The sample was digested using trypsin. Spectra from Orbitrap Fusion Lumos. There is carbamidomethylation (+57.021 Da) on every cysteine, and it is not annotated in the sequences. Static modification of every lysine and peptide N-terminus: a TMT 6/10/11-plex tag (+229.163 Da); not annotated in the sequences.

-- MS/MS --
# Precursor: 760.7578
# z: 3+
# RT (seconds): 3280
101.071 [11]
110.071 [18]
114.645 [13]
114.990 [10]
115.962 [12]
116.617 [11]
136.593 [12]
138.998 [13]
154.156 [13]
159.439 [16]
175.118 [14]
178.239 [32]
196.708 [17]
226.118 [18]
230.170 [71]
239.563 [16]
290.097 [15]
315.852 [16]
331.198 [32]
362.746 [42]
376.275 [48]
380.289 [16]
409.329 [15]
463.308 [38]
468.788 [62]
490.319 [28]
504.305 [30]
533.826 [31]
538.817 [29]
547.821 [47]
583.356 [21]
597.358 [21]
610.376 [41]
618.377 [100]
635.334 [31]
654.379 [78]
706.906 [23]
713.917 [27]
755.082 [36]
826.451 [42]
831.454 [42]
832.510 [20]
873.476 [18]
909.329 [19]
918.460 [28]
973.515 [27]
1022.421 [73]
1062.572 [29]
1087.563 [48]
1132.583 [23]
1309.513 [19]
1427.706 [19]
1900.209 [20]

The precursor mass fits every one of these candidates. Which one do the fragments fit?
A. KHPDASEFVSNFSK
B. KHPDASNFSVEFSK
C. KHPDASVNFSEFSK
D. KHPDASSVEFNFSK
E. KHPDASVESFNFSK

KHPDASVNFSEFSK, labeled C.

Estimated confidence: high
Peak labels: 110.071 Imm-H | 230.170 intact tag | 362.746 b2 2+ | 376.275 y1 | 463.308 y2 | 468.788 b4 2+ | 504.305 b5 2+ | 538.817 b6-H2O 2+ | 547.821 b6 2+ | 597.358 b7 2+ | 610.376 y3 | 654.379 b8 2+ | 755.082 p-NH3 3+ | 826.451 y5 | 973.515 y6 | 1087.563 y7